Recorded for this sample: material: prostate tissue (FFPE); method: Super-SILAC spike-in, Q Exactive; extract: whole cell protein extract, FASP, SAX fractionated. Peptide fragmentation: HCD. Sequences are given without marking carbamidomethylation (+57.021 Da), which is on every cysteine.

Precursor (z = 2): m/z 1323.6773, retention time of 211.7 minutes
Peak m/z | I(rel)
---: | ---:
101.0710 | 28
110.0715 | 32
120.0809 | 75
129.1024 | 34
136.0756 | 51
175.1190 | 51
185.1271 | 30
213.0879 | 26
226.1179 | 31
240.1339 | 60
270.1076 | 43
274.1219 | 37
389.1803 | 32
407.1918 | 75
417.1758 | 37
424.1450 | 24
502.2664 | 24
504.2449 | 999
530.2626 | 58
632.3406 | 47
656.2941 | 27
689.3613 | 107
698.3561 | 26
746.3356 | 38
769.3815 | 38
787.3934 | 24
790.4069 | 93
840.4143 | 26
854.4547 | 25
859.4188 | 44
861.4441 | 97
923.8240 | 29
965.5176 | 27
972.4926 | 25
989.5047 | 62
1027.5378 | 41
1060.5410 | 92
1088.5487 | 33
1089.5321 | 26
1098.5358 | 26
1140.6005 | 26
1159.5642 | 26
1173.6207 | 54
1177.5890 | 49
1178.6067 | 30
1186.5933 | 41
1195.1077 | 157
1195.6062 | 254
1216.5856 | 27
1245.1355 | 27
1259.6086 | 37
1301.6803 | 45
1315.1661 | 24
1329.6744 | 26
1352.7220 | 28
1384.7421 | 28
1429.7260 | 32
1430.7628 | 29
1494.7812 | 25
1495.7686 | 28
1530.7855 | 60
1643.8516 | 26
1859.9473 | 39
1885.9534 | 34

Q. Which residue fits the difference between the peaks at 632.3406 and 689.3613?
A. Delta = 57.0207; match: glycine (G) (residue mass 57.0215).

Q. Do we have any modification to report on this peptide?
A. No modification to report.

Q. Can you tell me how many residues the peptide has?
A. It has 25 residues.

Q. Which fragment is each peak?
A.
ion	m/z
y3 +PQY	407.19
y4 +P	504.24
y5 +K	632.34
y6 +G	689.36
y7 +T	790.41
y8 +A	861.44
y9 +Q	989.50
y10 +A	1060.54
y11 +L	1173.62
y12 +Q	1301.68
y13 +Q	1429.73
y14 +T	1530.79
y17 +SEL	1859.95
y22^2+	1195.11
b8	787.39
y3-H2O	389.18
y22-NH3^2+	1186.59
b3-H2O	240.13
b8-H2O	769.38
b11-H2O	1098.54
prec-NH3^2+	1315.17
int. LA	185.13
int. PD	213.09
int. PQ	226.12
int. PDG	270.11
int. PDGF	417.18
int. PDGFL	530.26
immonium Q	101.07
immonium F	120.08
immonium Y	136.08
y22^2+ 13C	1195.61

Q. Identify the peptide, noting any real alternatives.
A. ASVPDGFLSELTQQLAQATGKPPQY
P(correct): 0.99

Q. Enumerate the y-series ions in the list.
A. y3, y4, y5, y6, y7, y8, y9, y10, y11, y12, y13, y14, y17 and y22.

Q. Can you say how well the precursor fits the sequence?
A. Expected m/z 1323.6741; deviation +2.4 ppm.